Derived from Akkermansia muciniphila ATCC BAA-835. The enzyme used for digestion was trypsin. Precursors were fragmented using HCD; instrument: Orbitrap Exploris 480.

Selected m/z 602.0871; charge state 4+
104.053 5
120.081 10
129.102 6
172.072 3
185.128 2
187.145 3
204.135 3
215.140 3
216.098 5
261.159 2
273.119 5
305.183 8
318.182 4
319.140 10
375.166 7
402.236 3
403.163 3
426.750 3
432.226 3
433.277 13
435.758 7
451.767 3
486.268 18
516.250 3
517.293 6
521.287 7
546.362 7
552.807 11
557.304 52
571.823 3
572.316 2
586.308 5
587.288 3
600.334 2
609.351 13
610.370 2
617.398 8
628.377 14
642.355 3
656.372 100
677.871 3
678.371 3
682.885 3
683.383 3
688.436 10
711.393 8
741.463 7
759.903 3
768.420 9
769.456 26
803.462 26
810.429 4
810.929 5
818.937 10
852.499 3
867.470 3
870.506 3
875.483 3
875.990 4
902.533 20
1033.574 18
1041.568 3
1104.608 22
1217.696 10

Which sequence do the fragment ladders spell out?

The 4+ precursor at m/z 602.0871 corresponds to a neutral mass of 2404.319 Da.

In the y series, reading runs from the C-terminus and begins at water plus a proton (19.018):
y2 204.135: +185.117 = a gap (could be G + K, in either order)
y3 305.183: +101.048 = T
y4 433.277: +128.094 = K
y5 546.362: +113.085 = L/I
y6 617.398: +71.036 = A
y7 688.436: +71.038 = A
y8 803.462: +115.026 = D
y9 902.533: +99.071 = V
y10 1033.574: +131.041 = M
y11 1104.608: +71.034 = A
y12 1217.696: +113.088 = L/I
Last y -> MH+ (whole peptide): 1187.63 = a stretch that the mass alone does not identify

b ions in order from the N-terminus, measured from a proton (1.007):
b 486.268: +485.261 = a stretch that the mass alone does not identify
b 557.304: +71.036 = A
b 656.372: +99.068 = V
b 769.456: +113.084 = L/I
b 870.506: +101.050 = T
b 1041.568: +171.062 = a gap (could be G + N, in either order)

Joining the ladders at b 1041.568 and y 1217.696: 147.07 = F

These steps get as far as <gap 485.261>AVLT<gap 171.062>FLAMVDAALKT<gap 185.117>, leaving the gaps open. Each L may be isoleucine.

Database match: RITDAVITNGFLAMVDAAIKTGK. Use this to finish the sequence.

485.261: RITD, 485.260 by calculation
171.062: NG, 171.064 by calculation
185.117: GK, 185.116 by calculation
Calculated mass 2404.315 Da; observed 2404.319 Da.

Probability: 99%
Ions assigned:
y2	204.135
y3	305.183
y4	433.277
y5	546.362
y6	617.398
y7	688.436
y8	803.462
y8 2+	402.236
y9	902.533
y9 2+	451.767
y10	1033.574
y10 2+	517.293
y11	1104.608
y11 2+	552.807
y12	1217.696
y12 2+	609.351
y13 2+	682.885
y14 2+	711.393
y15 2+	768.420
y16 2+	818.937
y17 2+	875.483
b4	486.268
b5	557.304
b6	656.372
b7	769.456
b8	870.506
b8 2+	435.758
b10	1041.568
b10 2+	521.287
y1-H2O	129.102
y15-NH3 2+	759.903
y16-NH3 2+	810.429
b8-H2O	852.499
b8-H2O 2+	426.750
b11-NH3 2+	586.308
b12-H2O 2+	642.355
b13-H2O 2+	677.871
b13-NH3 2+	678.371
a6	628.377
a7	741.463
NG internal	172.072
LA internal	185.128
IT-CO internal	187.145
IT internal	215.140
TN internal	216.098
FL internal	261.159
TNG internal	273.119
GFL internal	318.182
NGF internal	319.140
NGFL internal	432.226
immonium M	104.053
immonium F	120.081
y13 2+ isotope	683.383
y16-NH3 2+ isotope	810.929
y17 2+ isotope	875.990